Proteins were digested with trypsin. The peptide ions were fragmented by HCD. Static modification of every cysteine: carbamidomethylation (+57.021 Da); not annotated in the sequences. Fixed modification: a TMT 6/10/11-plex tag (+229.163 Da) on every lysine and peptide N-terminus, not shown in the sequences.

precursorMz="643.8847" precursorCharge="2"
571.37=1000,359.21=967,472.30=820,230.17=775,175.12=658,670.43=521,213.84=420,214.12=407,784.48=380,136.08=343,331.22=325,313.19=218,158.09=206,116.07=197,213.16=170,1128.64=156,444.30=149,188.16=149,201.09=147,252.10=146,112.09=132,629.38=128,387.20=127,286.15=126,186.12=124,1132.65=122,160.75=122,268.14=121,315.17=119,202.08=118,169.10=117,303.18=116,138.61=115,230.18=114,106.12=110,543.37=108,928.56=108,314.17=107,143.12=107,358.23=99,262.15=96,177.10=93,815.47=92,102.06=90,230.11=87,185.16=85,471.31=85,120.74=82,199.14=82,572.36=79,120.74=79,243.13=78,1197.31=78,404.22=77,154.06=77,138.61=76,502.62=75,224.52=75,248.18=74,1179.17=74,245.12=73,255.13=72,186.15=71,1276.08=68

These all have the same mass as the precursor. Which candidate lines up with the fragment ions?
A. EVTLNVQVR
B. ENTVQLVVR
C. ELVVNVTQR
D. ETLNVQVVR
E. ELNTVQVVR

The peptide is ELVVNVTQR (C). Matched b and y ions per candidate: 3 for A, 3 for B, 10 for C, 3 for D and 5 for E.

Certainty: 0.99
Peak identities:
imm E	102.06
imm R-NH3	112.09
y1-NH3	158.09
y1	175.12
int LV-CO	185.16
int VN-CO	186.12
int VV	199.14
int LV	213.16
int VN	214.12
int TQ	230.11
whole tag	230.17
y2-NH3	286.15
y2	303.18
int VVN	313.19
int NVT	315.17
a1	331.22
b1	359.21
y3-NH3	387.20
y3	404.22
a2	444.30
b2	472.30
a3	543.37
b3	571.37
b4	670.43
b5	784.48
y7	815.47
y8	928.56